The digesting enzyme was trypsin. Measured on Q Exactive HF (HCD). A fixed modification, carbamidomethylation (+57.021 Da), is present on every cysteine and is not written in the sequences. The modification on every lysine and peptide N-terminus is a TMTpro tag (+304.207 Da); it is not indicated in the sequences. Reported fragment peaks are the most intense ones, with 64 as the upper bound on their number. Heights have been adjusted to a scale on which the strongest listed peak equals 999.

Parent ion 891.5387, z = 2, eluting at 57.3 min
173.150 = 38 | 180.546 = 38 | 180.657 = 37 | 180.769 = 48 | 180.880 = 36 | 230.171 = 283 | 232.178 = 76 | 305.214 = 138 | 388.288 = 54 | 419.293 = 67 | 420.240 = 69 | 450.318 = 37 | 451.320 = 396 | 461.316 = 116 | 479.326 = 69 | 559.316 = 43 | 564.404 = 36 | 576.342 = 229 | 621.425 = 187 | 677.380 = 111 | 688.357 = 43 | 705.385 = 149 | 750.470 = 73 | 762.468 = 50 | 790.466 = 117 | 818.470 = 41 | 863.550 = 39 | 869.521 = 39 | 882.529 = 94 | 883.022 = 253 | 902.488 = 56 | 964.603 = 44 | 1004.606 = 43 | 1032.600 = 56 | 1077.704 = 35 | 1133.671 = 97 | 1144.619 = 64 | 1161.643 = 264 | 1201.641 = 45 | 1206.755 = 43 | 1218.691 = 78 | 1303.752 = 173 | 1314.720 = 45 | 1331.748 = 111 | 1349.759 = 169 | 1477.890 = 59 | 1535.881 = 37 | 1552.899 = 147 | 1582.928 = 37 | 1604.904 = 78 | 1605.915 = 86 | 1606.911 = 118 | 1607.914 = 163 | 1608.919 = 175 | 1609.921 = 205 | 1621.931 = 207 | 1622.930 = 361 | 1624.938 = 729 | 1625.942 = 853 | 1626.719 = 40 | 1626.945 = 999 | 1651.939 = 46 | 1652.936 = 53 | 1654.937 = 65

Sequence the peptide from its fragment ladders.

At charge 2+, a precursor m/z of 891.5387 gives a neutral mass of 1781.063 Da.

The y-ion series, read from the C-terminus, with a start of 19.018 (water plus a proton):
y1 451.320: +432.302 = K(+304.21)
y2 564.404: +113.084 = L/I
y3 621.425: +57.021 = G
y4 750.470: +129.045 = E
y5 863.550: +113.080 = L/I
y6 964.603: +101.053 = T
From the last y ion up to MH+: 817.47 = an unassigned stretch

b series, N-terminal end first, starting from the mass of a proton (1.007):
b1 461.316: +460.309 = R with the terminal +304.21
b2 576.342: +115.026 = D
b3 705.385: +129.043 = E
b4 818.470: +113.085 = L/I
b6 1032.600: +214.130 = possibly L/I + T (order not shown)
b7 1161.643: +129.043 = E
b9 1331.748: +170.105 = possibly A + V, or G + L/I (order not shown)
Spacing between the final b ion and MH+ minus water: 432.31 = K(+304.21)

The matched sequence, RDELTLEGIK, has a theoretical mass of 1781.054 Da. The mass differences alone cannot distinguish L from I.

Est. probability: 0.99
Fragment assignments:
intact tag	305.21
y1	451.32
b1	461.32
b2-NH3	559.32
y2	564.40
b2	576.34
y3	621.43
b3-NH3	688.36
b3	705.39
y4	750.47
b4	818.47
y5	863.55
precursor-H2O++	882.53
precursor-NH3++	883.02
b5-NH3	902.49
y6	964.60
a6	1004.61
b6	1032.60
b7-NH3	1144.62
b7	1161.64
b8-NH3	1201.64
y9-H2O	1303.75
b9-NH3	1314.72
b9	1331.75